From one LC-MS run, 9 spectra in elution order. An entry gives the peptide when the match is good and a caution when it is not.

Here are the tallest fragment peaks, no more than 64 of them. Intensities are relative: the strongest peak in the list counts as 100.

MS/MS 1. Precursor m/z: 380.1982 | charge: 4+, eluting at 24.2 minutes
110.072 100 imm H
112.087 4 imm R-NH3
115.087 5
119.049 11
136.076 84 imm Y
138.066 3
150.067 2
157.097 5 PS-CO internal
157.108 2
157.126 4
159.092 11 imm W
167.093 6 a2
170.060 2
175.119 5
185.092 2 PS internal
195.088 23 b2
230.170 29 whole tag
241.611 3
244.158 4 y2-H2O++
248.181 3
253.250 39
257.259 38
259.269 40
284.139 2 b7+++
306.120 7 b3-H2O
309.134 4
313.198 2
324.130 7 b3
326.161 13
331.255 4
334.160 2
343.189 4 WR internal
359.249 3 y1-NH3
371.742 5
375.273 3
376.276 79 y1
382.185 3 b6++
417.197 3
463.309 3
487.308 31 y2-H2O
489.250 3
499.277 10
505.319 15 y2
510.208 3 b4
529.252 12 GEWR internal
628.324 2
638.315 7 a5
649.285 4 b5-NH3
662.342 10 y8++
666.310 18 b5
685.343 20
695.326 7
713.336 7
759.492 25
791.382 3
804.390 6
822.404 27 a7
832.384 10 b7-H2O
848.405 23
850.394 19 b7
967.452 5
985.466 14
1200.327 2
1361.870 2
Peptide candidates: {"HGEWRPSYEK[+229.1629]": "99%"}
Molecular formula: C66[13C]4H101N18[15N]O19; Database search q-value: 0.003; Neutral mass: 1516.764 Da; Order not fixed by the main ion series: H1-G2

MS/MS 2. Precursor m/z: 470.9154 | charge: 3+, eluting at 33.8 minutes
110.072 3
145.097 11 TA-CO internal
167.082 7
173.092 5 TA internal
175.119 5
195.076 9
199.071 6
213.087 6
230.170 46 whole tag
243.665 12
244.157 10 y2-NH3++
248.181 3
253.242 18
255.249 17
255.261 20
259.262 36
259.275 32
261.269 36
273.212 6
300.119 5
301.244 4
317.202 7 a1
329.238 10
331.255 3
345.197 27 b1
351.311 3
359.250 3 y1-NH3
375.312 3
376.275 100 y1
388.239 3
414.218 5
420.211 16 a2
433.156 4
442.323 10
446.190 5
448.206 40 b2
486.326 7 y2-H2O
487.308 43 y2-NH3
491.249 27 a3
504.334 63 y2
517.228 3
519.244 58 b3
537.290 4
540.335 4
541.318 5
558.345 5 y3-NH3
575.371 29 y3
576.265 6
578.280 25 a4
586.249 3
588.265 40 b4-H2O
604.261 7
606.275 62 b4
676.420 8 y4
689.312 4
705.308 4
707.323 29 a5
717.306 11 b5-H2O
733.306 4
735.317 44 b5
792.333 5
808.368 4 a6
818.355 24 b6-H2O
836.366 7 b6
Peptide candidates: {"[+229.1629]-DCASETAQK[+229.1629]": "90%"}
Neutral mass: 1409.724 Da

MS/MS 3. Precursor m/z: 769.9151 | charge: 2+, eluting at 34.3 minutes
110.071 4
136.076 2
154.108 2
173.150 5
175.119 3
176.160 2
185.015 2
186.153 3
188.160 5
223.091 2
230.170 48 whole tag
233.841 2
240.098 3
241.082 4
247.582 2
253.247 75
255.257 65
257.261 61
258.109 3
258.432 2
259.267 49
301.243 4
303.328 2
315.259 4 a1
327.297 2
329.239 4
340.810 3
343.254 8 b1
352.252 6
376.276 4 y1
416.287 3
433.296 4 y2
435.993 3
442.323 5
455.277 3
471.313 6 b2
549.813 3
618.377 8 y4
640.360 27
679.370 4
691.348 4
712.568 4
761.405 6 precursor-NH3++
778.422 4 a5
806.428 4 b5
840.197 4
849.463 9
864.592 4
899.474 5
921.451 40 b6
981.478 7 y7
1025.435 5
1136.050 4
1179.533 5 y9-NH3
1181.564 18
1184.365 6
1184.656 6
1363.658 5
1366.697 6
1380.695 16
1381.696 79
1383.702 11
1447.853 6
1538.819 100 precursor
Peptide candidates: {"[+229.1629]-LQSPEDGQGK[+229.1629], carrying a sodium ion in place of a proton (+21.982 Da) at an undetermined site": "40%"}
Neutral mass: 1537.816 Da

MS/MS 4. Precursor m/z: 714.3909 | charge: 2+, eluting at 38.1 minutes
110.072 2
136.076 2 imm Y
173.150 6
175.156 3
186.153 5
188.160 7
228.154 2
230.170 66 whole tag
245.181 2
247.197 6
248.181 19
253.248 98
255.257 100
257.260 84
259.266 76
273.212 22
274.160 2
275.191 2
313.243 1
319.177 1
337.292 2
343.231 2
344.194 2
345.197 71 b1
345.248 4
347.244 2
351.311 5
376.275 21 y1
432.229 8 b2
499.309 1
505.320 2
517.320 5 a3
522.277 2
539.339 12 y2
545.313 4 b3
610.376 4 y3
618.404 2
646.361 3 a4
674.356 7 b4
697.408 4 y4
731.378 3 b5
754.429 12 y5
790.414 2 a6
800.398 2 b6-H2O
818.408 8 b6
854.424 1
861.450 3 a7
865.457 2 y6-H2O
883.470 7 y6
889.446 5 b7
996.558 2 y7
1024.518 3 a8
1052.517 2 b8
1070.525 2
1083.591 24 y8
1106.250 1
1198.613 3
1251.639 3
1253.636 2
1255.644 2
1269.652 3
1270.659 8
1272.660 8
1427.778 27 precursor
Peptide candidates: {"[+229.1629]-N[+0.9840]SIEGSAYK[+229.1629]": "99%"}
Molecular formula: C57[13C]8H104N12[15N]2O21; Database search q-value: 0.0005; Neutral mass: 1426.767 Da; Order not fixed by the main ion series: none

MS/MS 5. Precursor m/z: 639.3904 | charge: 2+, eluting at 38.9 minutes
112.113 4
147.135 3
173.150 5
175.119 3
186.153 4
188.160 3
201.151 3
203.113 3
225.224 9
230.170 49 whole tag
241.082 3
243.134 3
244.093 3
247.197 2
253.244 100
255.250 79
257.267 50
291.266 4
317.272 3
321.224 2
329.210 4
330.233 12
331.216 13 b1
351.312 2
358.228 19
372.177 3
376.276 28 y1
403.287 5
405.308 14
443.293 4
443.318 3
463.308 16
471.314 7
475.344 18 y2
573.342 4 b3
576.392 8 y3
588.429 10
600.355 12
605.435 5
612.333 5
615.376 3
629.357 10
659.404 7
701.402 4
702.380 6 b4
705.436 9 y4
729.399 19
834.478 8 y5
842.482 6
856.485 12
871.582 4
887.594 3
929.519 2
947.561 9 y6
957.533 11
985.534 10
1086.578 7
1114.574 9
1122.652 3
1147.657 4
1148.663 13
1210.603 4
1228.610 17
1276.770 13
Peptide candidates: {"[+229.1629]-TLQ[+0.9840]ETVK[+229.1629]": "90%"}
Molecular formula: C51[13C]8H102N10[15N]2O18; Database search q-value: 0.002; Neutral mass: 1276.766 Da; Order not fixed by the main ion series: none

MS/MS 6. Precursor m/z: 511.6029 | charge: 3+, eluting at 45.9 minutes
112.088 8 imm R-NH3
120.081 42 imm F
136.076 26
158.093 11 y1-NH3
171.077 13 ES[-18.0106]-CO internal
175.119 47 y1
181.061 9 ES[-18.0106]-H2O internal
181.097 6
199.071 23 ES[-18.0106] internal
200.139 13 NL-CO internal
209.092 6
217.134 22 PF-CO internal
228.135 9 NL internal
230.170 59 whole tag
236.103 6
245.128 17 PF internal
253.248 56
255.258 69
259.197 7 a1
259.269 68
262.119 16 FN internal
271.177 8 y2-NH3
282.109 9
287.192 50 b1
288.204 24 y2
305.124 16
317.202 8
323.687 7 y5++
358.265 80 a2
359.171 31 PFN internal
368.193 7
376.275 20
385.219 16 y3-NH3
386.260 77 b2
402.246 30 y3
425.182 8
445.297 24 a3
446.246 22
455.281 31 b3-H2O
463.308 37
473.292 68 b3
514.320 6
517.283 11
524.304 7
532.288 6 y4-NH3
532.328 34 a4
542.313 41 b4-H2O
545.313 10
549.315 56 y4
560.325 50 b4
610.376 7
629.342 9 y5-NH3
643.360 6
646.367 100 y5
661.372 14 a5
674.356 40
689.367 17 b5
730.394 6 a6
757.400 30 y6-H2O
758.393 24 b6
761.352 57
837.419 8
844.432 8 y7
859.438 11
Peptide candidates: {"[+229.1629]-GVSSES[-18.0106]EPFNLR": "50%", "[+229.1629]-GVSSESE[-18.0106]PFNLR": "35%"}
Neutral mass: 1531.787 Da

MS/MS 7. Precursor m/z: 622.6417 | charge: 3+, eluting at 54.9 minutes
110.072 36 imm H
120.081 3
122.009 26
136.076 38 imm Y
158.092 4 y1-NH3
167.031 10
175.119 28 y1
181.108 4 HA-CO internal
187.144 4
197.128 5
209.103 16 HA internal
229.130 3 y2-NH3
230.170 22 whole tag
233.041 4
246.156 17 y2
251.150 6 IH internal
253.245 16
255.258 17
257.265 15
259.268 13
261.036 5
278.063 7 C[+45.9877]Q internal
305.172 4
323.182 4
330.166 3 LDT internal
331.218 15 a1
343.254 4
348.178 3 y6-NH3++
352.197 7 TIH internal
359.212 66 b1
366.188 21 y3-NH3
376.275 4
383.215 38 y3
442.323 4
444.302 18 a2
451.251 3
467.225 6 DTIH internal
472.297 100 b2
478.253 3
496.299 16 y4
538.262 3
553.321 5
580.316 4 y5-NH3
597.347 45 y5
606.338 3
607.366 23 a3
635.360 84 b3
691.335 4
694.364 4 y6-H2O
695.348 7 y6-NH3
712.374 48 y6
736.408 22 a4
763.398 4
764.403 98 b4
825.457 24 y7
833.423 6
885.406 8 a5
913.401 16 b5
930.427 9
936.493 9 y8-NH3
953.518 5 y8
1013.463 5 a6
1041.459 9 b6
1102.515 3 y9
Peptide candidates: {"[+229.1629]-ELYEC[+45.9877]QLDTIHAR": "90%"}
Neutral mass: 1864.903 Da

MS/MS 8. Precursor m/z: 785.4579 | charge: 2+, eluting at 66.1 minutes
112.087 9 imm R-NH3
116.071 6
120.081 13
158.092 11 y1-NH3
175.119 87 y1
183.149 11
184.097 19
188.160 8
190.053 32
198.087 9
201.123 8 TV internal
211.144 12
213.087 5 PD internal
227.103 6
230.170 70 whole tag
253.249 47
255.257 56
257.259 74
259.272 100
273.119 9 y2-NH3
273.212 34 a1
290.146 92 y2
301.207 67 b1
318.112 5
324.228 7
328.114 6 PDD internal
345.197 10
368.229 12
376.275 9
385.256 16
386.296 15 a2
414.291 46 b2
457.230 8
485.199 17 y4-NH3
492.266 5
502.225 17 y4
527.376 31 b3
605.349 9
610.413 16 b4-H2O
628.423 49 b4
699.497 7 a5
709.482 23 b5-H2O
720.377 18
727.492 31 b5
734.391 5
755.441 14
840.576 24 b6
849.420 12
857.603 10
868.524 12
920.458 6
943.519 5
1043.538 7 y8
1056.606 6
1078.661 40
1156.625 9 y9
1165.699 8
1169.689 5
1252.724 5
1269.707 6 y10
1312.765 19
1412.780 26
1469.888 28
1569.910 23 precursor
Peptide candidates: {"[+229.1629]-AILTVLK[+100.0160]PDDR": "90%"}
Molecular formula: C67[13C]4H121N16[15N]O22; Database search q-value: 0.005; Neutral mass: 1568.901 Da; Order not fixed by the main ion series: P8-D9

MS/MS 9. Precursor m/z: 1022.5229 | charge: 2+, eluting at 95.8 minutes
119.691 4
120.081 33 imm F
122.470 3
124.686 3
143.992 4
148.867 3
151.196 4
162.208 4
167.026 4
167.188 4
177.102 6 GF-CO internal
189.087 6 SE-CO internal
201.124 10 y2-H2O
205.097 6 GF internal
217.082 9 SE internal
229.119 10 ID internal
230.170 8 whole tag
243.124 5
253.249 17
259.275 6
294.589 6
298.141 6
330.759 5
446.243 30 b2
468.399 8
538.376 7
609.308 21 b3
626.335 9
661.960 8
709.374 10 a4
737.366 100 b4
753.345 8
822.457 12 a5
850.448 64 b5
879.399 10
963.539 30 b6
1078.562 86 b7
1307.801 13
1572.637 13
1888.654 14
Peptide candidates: {"[+229.1629]-TDYQLIDISEDGFVSL": "85%"}
Molecular formula: C89[13C]4H143N18[15N]O32; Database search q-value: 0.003; Neutral mass: 2043.031 Da; Order not fixed by the main ion series: T1-D2, I8-L16

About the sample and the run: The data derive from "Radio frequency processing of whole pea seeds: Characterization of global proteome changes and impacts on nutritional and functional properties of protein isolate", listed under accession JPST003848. The sample derives from Lathyrus oleraceus subsp. oleraceus. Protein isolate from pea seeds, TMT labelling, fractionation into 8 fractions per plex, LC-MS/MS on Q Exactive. Experimental condition: material: seed protein isolate. Proteolysis was carried out with trypsin. Analysis was carried out on Q Exactive.